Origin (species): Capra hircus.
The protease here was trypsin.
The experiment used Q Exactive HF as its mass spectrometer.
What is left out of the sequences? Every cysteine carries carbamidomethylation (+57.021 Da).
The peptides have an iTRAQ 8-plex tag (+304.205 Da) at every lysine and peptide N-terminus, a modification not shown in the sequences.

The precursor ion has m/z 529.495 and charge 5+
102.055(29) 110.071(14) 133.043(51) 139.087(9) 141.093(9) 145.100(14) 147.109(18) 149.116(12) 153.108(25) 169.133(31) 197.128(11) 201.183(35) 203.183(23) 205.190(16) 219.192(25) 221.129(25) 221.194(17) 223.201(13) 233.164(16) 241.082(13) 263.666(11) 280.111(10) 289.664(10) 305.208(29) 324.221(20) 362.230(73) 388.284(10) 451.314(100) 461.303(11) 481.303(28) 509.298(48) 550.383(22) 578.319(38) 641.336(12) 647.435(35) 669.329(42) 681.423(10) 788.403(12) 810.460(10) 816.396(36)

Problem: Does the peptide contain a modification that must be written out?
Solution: No, nothing to report.

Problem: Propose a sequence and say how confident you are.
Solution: GFCFITFKEEEPVK, firm

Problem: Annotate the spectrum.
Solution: 102.055 = immonium E; 133.043 = immonium C(cam); 169.133 = internal PV-CO; 197.128 = internal PV; 305.208 = tag ion; 324.221 = y(3)^2; 362.230 = b(1); 451.314 = y(1); 481.303 = a(2); 509.298 = b(2); 550.383 = y(2); 641.336 = a(3); 647.435 = y(3); 669.329 = b(3); 681.423 = internal TFK; 788.403 = a(4); 810.460 = internal TFKE; 816.396 = b(4)

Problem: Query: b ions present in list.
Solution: b1, b2, b3 and b4.

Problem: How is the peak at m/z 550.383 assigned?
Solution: m/z 550.383 is due to y(2), that is, the last 2 residues (VK), charge 1+.

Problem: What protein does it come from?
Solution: Heterogeneous nuclear ribonucleoprotein D0 (A0A8C2PE62), residues 286 to 299 (other genes whose proteins hold it: 3).

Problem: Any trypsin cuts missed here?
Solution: The sequence shows 1: after K8.